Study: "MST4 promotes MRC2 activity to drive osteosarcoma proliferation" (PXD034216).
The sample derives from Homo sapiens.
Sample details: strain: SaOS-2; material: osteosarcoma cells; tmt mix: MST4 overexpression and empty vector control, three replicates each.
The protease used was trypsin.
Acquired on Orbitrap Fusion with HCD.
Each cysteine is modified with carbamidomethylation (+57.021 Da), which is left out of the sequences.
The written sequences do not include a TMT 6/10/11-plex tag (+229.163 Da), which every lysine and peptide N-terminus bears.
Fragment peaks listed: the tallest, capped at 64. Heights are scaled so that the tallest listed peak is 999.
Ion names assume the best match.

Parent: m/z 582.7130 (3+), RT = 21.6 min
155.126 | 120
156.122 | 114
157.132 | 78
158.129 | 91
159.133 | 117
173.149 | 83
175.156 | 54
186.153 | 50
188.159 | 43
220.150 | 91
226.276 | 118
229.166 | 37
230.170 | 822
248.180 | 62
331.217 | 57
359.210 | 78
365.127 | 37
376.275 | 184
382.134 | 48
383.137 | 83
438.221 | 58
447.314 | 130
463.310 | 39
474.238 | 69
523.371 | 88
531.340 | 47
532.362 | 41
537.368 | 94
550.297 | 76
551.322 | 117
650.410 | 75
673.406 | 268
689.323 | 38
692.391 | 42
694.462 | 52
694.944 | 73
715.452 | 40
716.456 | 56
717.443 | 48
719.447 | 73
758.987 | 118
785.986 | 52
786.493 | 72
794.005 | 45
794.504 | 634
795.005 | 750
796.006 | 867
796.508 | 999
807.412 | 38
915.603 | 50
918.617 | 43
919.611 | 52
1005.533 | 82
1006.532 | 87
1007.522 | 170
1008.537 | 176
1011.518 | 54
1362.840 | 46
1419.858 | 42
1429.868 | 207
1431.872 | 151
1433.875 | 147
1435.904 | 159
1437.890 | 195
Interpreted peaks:
376.28  y1
447.31  y2
673.41  y4
694.46  y6(2+)
463.31  y6(3+)
359.21  b1
716.46  b2
537.37  b3(2+)
650.41  b5(2+)
331.22  a1
230.17  intact tag
First choice: EKKPEAK
Reliability: highly likely, 90%
Mods: only the fixed ones | Calculated monoisotopic mass: 1745.1222 Da | Precursor mass error: -2.9 ppm | From protein: Large ribosomal subunit protein eL6 (RPL6, Q02878) | Organism: Homo sapiens | Measured neutral mass: 1745.117 Da